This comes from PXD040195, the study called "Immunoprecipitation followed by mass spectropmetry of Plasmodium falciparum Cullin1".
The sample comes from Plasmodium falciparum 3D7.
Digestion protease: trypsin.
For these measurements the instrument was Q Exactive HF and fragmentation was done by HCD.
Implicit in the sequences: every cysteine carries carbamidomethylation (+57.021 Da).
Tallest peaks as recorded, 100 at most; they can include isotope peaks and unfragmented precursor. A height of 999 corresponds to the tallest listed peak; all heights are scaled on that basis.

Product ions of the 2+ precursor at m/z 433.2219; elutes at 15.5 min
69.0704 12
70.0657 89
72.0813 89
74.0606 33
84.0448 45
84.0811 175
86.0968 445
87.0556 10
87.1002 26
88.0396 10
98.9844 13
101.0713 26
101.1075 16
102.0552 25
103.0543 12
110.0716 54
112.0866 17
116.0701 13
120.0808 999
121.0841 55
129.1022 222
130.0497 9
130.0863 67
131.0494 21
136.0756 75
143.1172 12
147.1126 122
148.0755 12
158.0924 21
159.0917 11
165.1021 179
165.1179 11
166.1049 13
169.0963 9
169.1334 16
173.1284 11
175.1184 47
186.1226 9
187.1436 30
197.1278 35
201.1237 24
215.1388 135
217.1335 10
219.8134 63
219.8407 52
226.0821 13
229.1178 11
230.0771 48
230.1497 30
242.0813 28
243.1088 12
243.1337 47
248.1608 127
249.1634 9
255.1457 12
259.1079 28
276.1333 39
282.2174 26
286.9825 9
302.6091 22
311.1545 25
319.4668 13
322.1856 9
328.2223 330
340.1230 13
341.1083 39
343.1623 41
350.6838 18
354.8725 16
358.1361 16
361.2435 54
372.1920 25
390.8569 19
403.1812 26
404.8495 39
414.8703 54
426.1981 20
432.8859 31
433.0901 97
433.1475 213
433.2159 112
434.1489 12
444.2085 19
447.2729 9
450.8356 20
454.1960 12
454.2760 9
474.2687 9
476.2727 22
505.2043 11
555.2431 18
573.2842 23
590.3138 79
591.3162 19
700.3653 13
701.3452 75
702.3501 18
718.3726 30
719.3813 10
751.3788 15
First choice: FQNDLTK
How sure: 90%
Mods: none
Error: -5.6 ppm
Cleavages seen: 6 of 6
Protein: Phosphoglycerate kinase (PGK, P27362)
Observed mass: 864.429 Da
Order not fixed by the main ion series: none
Peak assignments: y1 (147.1126); y2 (248.1608); y3 (361.2435); y4 (476.2727); y5 (590.3138); y6 (718.3726); b2 (276.1333); b4 (505.2043); y1-H2O (129.1022); y1-NH3 (130.0863); y2-H2O (230.1497); y5-NH3 (573.2842); y6-H2O (700.3653); y6-NH3 (701.3452); y6-H2O²⁺ (350.6838); b2-NH3 (259.1079); internal-LT-CO (187.1436); internal-LT-H2O (197.1278); internal-DL-CO (201.1237); internal-LT (215.1388); internal-DL (229.1178); internal-ND (230.0771); internal-QN (243.1088); internal-NDL (343.1623); internal-QND (358.1361); internal-NDLT (444.2085); Imm-T (74.0606); Imm-Q-NH3 (84.0448); Imm-K-NH3 (84.0811); Imm-L/I (86.0968); Imm-N (87.0556); Imm-D (88.0396); Imm-Q (101.0713); Imm-K (101.1075); Imm-F (120.0808); Imm-L/I M+1 (87.1002); Imm-F M+1 (121.0841); y2 M+1 (249.1634); y5 M+1 (591.3162); y6-NH3 M+1 (702.3501); y6 M+1 (719.3813)